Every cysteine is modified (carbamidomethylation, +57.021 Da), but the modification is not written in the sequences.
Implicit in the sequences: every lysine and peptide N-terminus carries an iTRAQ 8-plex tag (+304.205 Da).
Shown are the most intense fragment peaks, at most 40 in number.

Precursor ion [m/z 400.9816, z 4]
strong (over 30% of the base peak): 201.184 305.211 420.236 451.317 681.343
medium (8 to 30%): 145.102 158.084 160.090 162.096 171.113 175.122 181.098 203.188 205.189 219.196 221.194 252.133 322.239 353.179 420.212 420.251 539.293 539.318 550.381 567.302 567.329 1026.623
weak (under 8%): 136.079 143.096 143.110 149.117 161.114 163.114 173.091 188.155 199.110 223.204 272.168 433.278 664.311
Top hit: DFNPTATVK
Assignment confidence: secure, 99%
Formula: C58[13C]14H117N17[15N]2O21; Mass error: -6.8 ppm; Share of listed intensity explained: 39%; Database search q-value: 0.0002; From protein: hexokinase (HK1, A0ABI7Y7U3); Protein positions: 193-201; Observed mass: 1599.897 Da; Stretches of unproven order: P4-T7
Explained peaks:
| m/z | ion |
|---|---|
| 305.21 | tag ion |
| 420.24 | b1 |
| 451.32 | y1 |
| 550.38 | y2 |
| 567.30 | b2 |
| 681.34 | b3 |

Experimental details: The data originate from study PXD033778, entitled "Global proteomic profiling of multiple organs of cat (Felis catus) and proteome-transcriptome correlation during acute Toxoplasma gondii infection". The specimen is from Felis catus. Sample details: time: 7 days post-infection. Proteolytic enzyme: trypsin. Tandem mass spectra were obtained on TripleTOF 5600.